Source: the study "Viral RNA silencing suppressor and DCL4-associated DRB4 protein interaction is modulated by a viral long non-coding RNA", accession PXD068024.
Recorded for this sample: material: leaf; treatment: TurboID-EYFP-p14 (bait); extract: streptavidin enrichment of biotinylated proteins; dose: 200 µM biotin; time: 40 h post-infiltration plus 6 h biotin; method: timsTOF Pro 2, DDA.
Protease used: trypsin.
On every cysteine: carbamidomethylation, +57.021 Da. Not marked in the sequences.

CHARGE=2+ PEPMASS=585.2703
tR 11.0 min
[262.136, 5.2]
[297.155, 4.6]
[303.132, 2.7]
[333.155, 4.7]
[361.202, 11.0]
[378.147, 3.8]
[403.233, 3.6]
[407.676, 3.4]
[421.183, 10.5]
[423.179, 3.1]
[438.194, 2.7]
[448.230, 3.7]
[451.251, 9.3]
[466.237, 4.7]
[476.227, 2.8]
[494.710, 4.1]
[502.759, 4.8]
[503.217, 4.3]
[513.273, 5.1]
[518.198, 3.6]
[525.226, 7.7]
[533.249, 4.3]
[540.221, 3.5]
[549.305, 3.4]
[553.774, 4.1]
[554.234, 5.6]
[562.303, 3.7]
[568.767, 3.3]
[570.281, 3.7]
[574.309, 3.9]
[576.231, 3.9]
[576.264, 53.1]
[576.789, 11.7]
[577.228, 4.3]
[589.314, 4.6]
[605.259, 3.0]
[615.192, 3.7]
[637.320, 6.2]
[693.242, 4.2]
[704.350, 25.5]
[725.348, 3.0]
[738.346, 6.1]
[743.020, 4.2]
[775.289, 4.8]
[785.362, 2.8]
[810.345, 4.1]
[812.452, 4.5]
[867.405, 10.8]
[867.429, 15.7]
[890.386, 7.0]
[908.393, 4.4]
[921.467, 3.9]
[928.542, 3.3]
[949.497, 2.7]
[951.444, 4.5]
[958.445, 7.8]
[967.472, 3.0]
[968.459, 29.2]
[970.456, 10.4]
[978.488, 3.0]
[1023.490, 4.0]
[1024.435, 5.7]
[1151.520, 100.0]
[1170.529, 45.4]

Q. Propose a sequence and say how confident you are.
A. SNTYDEVVDK
Est. probability: 0.99

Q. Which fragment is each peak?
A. 262.136: y2; 303.132: b3; 361.202: y3; 476.227: y8-NH3(2+); 533.249: y9-NH3(2+); 576.264: precursor-H2O(2+); 589.314: y5; 693.242: b6-NH3; 704.350: y6; 867.405: y7; 890.386: b8-H2O; 908.393: b8; 951.444: y8-NH3; 968.459: y8

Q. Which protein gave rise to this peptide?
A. ubiquitinyl hydrolase 1 (LOC104242015, A0A1U7XTC5, Nicotiana sylvestris), residues 830 to 839 (not unique: other genes encoding it, 1).

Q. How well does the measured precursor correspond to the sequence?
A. m/z calculated: 585.2697. Resulting error: +1.1 ppm.

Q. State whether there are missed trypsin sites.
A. No missed cleavages.